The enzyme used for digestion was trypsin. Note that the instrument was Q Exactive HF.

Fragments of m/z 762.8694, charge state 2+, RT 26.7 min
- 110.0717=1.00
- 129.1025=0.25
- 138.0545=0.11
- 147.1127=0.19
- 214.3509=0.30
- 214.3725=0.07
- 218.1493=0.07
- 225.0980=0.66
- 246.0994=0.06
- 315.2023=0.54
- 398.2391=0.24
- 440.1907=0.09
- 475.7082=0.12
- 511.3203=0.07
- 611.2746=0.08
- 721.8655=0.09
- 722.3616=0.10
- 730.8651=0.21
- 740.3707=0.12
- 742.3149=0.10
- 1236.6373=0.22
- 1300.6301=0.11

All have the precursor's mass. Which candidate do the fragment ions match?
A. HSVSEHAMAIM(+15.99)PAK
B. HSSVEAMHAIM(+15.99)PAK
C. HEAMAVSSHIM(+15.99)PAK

Answer: B
Matching b and y ions: 7 for A, 9 for B and 4 for C.

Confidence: very high
Fragment ions:
m/z 147.1127: y1
m/z 218.1493: y2
m/z 315.2023: y3
m/z 1300.6301: y12
m/z 225.0980: b2
m/z 611.2746: b6
m/z 742.3149: b7
m/z 440.1907: b8^2
m/z 475.7082: b9^2
m/z 129.1025: y1-H2O
m/z 398.2391: y4-CH4SO
m/z 511.3203: y5-CH4SO
m/z 1236.6373: y12-CH4SO
m/z 730.8651: p-CH4SO^2
m/z 110.0717: immonium H